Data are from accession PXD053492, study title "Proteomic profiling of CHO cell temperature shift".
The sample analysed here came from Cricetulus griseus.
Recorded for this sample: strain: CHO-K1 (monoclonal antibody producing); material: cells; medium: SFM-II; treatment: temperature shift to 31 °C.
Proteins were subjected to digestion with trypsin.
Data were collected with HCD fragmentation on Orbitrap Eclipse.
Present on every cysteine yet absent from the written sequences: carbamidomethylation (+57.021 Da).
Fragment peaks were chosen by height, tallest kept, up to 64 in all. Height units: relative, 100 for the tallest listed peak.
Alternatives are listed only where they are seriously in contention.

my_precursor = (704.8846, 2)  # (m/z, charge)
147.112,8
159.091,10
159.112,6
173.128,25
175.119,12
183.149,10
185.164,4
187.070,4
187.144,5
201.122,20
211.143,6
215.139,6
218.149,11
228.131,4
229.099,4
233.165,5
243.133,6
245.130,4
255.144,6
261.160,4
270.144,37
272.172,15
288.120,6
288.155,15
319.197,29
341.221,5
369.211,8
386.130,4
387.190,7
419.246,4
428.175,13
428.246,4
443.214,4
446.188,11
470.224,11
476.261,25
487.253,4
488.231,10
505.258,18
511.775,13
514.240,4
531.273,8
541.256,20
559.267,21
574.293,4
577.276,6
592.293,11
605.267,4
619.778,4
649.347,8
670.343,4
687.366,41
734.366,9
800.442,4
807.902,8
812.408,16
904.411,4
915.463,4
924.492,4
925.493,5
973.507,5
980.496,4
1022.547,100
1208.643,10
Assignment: SLSVPLYMVFPR (0.99)
Modifications: none
Precursor mass error: -2.7 ppm
Matched intensity: 44%
Precursor neutral mass: 1407.755 Da
Order taken from the database: S1-L2, M8-F10
Ions assigned:
y1	175.119
y2	272.172
y5	649.347
y6	812.408
y7	925.493
y8	1022.547
y8^2	511.775
y10	1208.643
b2	201.122
b3	288.155
y2-NH3	255.144
b3-H2O	270.144
b4-H2O	369.211
a2	173.128
int PL-CO	183.149
int PL	211.143
int FP	245.130